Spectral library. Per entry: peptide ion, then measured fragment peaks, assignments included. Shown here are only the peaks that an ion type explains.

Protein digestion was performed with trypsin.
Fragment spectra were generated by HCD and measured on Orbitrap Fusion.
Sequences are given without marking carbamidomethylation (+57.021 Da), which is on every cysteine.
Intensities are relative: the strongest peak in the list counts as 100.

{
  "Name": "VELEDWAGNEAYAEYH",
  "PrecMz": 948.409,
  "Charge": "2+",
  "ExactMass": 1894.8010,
  "mz": [136.075, 156.076, 229.118, 319.140, 448.182, 471.245, 519.219, 586.271, 682.282, 753.320, 772.350, 834.350, 843.387, 882.367, 939.400, 939.896, 996.407, 1053.425, 1124.461, 1143.495, 1310.543, 1377.595, 1425.565, 1577.666],
  "y": [9, 8, 25, 9, 11, 15, 31, 23, 24, 14, 32, 31, 37, 20, 28, 40, 13, 100, 76, 11, 20, 16, 26, 12],
  "annotation": ["Imm-Y", "y1+", "b2+", "y2+", "y3+", "b4+", "y4+", "b5+", "y5+", "y6+", "b6+", "y14++", "b7+", "y7+", "prec-H2O++", "prec-NH3++", "y8+", "y9+", "y10+", "b10+", "y11+", "b12+", "y12+", "b14+"]
}
How sure: firm